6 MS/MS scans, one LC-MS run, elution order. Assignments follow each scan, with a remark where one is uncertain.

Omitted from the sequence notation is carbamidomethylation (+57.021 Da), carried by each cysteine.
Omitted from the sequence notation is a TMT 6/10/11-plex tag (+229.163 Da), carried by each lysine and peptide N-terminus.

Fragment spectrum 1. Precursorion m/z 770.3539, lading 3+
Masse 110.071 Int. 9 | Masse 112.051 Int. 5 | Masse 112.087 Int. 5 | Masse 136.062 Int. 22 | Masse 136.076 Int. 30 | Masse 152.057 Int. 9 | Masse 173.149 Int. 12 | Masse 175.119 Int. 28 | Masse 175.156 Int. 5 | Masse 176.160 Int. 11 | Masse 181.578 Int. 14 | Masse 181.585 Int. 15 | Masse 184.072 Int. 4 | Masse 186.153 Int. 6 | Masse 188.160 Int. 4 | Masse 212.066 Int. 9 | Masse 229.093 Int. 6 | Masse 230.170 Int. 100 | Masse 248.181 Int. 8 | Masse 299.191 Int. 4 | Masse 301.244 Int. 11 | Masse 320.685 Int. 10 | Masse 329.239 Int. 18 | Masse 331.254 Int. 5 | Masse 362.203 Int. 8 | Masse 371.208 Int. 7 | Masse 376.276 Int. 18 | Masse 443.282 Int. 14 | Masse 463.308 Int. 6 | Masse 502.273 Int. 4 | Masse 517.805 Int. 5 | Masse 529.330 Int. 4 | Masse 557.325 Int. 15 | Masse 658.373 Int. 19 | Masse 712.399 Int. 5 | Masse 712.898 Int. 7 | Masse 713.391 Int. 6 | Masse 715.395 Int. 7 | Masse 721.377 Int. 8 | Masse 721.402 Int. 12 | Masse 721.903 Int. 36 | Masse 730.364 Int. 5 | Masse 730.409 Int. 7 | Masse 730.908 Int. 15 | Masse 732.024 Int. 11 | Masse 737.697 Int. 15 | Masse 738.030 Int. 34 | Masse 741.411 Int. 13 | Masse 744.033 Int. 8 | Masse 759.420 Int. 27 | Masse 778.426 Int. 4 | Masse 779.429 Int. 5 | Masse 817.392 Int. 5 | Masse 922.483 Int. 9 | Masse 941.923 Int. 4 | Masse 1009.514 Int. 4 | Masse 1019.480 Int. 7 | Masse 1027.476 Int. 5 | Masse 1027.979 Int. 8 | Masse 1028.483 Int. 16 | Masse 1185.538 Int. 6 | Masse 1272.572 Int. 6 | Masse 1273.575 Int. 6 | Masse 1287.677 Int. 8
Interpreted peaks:
  175.119 y1 +R
  329.239 b1 +V
  443.282 b2 +N
  557.325 b3 +N
  658.373 b4 +T
  759.420 b5 +T
  922.483 b6 +Y
  1009.514 b7 +S
  502.273 y4-NH3
  730.364 y6-NH3
  817.392 y7-NH3
  941.923 y17-H3PO4^2
  741.411 b5-H2O
  301.244 a1
  529.330 a3
  737.697 precursor-H3PO4^3
  112.087 immonium R-NH3
  136.076 immonium Y
  230.170 cleaved tag
  738.030 precursor-H3PO4^3 M+1
Sequence: VNNTTYSNAS[Phospho]NSNNSTRR
Certainty: likely
Next best: VNNTTYSNASNS[Phospho]NNSTRR, unlikely; VNNTTYS[Phospho]NASNSNNSTRR, unlikely

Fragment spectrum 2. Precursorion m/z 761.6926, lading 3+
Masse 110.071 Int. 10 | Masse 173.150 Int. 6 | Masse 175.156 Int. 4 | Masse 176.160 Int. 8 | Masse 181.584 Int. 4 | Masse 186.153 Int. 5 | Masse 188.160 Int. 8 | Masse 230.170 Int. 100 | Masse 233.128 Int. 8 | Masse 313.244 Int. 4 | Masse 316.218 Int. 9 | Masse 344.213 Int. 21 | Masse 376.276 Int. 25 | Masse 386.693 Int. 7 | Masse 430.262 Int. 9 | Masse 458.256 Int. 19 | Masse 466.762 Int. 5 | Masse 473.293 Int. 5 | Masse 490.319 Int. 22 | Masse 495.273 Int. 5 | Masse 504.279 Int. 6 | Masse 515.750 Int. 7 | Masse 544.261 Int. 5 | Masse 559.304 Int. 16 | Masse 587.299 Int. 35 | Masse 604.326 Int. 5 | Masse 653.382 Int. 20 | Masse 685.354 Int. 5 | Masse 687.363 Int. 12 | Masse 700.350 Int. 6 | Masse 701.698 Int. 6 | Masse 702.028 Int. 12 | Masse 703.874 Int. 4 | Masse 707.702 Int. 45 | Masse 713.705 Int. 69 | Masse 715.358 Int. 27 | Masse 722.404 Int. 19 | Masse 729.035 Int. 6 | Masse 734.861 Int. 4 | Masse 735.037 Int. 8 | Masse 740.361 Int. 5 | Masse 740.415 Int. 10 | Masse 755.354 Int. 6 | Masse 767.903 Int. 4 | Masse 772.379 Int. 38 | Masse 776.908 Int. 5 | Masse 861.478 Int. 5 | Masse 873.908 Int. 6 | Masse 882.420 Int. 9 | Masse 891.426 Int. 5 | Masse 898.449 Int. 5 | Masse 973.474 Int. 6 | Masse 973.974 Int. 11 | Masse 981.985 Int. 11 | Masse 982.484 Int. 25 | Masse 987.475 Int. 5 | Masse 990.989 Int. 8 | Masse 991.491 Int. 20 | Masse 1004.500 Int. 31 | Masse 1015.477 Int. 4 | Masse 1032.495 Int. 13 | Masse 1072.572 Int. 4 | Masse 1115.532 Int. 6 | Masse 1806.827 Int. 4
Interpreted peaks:
  376.276 y1 +K
  490.319 y2 +N
  653.382 y3 +Y
  344.213 b1 +N
  458.256 b2 +N
  587.299 b3 +E
  715.358 b4 +Q
  772.379 b5 +G
  1032.495 b7 +PY
  473.293 y2-NH3
  722.404 y4-H3PO4
  544.261 y6-NH3^2
  755.354 b5-NH3
  1015.477 b7-NH3
  1115.532 b8-CH4SO
  316.218 a1
  430.262 a2
  559.304 a3
  687.363 a4
  1004.500 a7
  729.035 precursor-H3PO4^3
  740.361 precursor-CH4SO^3
  230.170 cleaved tag
Sequence: NNEQGPYM[Oxidation]QRS[Phospho]YNK
Certainty: probable
Calculated monoisotopic mass: 2282.0557 Da
Precursor mass error: +0.1 ppm

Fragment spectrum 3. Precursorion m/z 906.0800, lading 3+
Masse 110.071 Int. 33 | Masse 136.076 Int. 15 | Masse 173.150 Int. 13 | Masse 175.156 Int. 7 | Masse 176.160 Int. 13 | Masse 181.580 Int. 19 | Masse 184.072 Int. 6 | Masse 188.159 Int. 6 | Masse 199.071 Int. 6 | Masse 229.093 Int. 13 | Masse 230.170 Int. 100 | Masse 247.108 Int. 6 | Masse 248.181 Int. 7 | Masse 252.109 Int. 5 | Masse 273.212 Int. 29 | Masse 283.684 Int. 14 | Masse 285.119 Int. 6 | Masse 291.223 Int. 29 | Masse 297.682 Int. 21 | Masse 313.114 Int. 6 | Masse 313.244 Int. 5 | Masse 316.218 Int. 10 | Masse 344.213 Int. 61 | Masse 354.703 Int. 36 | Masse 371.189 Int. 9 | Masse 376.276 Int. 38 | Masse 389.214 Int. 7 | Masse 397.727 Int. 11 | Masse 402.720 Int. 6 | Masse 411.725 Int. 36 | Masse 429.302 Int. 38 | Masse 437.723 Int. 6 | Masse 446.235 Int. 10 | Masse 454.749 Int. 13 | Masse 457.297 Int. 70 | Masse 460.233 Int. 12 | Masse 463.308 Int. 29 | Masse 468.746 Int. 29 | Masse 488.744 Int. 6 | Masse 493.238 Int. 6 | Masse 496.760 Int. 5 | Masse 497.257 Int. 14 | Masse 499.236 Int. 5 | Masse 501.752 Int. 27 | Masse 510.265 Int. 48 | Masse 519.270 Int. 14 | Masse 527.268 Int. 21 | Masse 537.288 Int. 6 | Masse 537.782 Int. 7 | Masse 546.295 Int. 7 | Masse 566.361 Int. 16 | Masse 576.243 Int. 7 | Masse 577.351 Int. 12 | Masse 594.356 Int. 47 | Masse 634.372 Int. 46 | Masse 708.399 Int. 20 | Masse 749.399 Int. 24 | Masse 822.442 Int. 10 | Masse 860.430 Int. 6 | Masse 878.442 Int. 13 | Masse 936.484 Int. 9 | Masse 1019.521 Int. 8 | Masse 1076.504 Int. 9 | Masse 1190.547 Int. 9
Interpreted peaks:
  376.276 y1 +K
  463.308 y2 +S
  577.351 y3 +N
  634.372 y4 +G
  749.399 y5 +D
  878.442 y6 +E
  344.213 b1 +N
  457.297 b2 +I
  594.356 b3 +H
  297.682 b3^2
  708.399 b4 +N
  354.703 b4^2
  822.442 b5 +N
  411.725 b5^2
  936.484 b6 +N
  468.746 b6^2
  519.270 b7^2 +T
  860.430 y6-H2O
  1076.504 y8-H3PO4
  1190.547 y9-H3PO4
  402.720 b5-H2O^2
  460.233 b6-NH3^2
  1019.521 b7-H2O
  510.265 b7-H2O^2
  316.218 a1
  429.302 a2
  566.361 a3
  229.093 internal-NN
  252.109 internal-HN
  110.071 immonium H
  136.076 immonium Y
  230.170 cleaved tag
Sequence: NIHNNNTVEYNS[Phospho]EEDGNSK
Certainty: likely
Next best: NIHNNNT[Phospho]VEYNSEEDGNSK, unlikely; NIHNNNTVEY[Phospho]NSEEDGNSK, unlikely

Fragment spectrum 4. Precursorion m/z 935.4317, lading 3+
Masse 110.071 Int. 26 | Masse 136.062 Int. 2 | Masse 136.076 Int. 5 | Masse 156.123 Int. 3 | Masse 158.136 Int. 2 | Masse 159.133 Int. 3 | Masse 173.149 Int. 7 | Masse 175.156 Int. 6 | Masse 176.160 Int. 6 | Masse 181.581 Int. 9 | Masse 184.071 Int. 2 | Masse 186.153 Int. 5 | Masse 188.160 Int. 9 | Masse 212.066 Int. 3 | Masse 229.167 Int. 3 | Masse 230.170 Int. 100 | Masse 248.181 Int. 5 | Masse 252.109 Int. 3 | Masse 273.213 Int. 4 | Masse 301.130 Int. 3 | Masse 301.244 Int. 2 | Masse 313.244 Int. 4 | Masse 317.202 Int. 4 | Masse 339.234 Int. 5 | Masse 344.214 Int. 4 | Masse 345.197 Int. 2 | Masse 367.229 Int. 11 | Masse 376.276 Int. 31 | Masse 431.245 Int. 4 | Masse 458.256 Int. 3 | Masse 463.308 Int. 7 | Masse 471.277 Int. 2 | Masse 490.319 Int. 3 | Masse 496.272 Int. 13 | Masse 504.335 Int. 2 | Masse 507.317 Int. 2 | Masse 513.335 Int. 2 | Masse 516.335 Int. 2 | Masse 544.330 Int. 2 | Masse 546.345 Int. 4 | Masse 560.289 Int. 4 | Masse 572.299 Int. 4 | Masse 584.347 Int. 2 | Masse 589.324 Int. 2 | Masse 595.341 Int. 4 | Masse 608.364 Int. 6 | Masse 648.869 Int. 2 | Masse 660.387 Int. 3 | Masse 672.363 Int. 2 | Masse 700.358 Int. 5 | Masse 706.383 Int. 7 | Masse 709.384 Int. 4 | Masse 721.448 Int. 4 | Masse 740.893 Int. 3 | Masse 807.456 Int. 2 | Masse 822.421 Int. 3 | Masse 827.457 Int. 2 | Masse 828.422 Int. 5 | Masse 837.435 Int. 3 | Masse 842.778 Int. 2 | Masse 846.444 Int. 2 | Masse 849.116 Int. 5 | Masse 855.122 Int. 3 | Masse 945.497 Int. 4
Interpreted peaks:
  376.276 y1 +K
  463.308 y2 +S
  367.229 b1 +H
  496.272 b2 +E
  595.341 b3 +V
  709.384 b4 +N
  584.347 b6^2 +TK
  648.869 b7^2 +E
  706.383 b8^2 +D
  546.345 y3-CH4SO
  660.387 y4-CH4SO
  807.456 y5-CH4SO
  740.893 b9-H3PO4^2
  339.234 a1
  110.071 immonium H
  230.170 cleaved tag
Sequence: HEVNTKEDS[Phospho]TS[Phospho]SFNM[Oxidation]SK
Certainty: unlikely
Next best: HEVNTKEDS[Phospho]TSS[Phospho]FNM[Oxidation]SK, unlikely; HEVNTKEDS[Phospho]T[Phospho]SSFNM[Oxidation]SK, unlikely; HEVNTKEDSTS[Phospho]S[Phospho]FNM[Oxidation]SK, unlikely

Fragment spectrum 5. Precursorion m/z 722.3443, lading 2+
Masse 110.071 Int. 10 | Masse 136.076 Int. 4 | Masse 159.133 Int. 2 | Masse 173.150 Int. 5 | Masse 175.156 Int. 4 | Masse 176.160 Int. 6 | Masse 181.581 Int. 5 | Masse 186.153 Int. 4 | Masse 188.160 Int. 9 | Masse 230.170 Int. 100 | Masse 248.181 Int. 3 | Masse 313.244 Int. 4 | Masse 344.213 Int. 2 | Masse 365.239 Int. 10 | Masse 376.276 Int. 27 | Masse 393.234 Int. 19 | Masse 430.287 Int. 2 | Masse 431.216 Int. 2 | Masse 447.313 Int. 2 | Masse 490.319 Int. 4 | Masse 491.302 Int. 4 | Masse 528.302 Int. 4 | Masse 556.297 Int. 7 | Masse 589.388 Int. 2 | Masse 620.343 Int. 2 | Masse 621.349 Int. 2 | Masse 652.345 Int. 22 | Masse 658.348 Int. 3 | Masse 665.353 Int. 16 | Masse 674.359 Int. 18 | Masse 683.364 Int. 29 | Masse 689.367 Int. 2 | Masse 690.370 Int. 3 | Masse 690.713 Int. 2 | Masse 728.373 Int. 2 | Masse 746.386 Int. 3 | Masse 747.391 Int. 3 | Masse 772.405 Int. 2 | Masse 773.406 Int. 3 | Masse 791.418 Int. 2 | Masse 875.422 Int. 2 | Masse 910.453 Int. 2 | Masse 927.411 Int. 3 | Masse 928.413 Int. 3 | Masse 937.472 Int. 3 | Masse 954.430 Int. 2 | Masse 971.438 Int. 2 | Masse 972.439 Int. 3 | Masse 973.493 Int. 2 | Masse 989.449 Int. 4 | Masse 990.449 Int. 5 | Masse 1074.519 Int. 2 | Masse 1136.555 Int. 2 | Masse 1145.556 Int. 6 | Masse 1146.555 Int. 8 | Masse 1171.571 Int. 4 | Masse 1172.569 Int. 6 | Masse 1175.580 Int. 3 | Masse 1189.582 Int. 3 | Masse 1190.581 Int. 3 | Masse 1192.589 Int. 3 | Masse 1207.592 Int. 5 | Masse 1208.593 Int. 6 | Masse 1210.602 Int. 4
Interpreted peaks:
  376.276 y1 +K
  491.302 y2 +D
  620.343 y3 +E
  393.234 b1 +Y
  556.297 b2 +Y
  689.367 y4-H3PO4
  365.239 a1
  528.302 a2
  136.076 immonium Y
  230.170 cleaved tag
Sequence: YYTS[Phospho]EDK
Certainty: likely
Next best: YYT[Phospho]SEDK, unlikely

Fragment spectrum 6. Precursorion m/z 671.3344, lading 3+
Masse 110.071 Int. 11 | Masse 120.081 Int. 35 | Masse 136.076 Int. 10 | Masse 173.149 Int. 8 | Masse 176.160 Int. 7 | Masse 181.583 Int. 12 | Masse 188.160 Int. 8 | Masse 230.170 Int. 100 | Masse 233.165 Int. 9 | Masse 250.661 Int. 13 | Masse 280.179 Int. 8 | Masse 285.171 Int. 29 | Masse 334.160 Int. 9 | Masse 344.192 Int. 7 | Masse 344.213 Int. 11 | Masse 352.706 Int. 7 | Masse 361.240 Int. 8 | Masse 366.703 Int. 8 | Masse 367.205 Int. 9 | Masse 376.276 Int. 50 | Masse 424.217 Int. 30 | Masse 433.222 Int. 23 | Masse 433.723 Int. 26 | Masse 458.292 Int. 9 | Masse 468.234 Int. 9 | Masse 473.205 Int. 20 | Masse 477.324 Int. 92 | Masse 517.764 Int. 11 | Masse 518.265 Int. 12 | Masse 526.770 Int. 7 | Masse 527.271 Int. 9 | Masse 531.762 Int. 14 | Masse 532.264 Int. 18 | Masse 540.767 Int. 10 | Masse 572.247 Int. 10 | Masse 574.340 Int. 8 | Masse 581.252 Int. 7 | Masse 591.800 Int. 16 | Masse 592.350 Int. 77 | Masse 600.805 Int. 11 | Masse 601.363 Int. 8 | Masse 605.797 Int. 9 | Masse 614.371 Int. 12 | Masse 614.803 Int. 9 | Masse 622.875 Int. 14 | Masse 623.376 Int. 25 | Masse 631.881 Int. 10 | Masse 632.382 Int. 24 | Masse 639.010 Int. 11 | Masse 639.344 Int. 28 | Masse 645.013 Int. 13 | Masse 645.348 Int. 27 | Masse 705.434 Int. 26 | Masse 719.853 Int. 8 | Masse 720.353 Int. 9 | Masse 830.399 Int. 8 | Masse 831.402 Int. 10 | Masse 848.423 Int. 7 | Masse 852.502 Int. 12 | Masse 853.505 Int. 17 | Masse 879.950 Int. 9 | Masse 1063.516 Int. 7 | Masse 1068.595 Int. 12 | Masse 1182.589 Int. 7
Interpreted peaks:
  376.276 y1 +K
  477.324 y2 +T
  592.350 y3 +D
  705.434 y4 +I
  852.502 y5 +F
  344.213 b1 +N
  250.661 b2^2 +R
  334.160 b3^2 +S[Phospho]
  473.205 b5^2 +YD
  574.340 y3-H2O
  285.171 b3-H3PO4^2
  366.703 b4-H3PO4^2
  424.217 b5-H3PO4^2
  531.762 b7-H3PO4^2
  120.081 immonium F
  136.076 immonium Y
  230.170 cleaved tag
  532.264 b7-H3PO4^2 M+1
Sequence: NRS[Phospho]YDSQFIDTK
Certainty: confident
Calculated monoisotopic mass: 2010.9818 Da
Precursor mass error: -0.2 ppm

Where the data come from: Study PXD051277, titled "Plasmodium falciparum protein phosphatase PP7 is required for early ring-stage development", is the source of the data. Sample species: Plasmodium falciparum 3D7. Experimental condition: strain: 3D7 DiCre PP7-HA:loxP; material: schizonts (saponin-lysed parasite pellet); medium: RPMI 1640 with Albumax II in human erythrocytes; extract: SMOAC phosphopeptide enrichment, basic reversed-phase fractionation; tmt channels: vehicle (DMSO) vs rapamycin-induced PP7 disruption, 5 each; fraction: fraction 4. Digestion of the proteins employed trypsin. Fragmentation: HCD; instrument: Orbitrap Eclipse.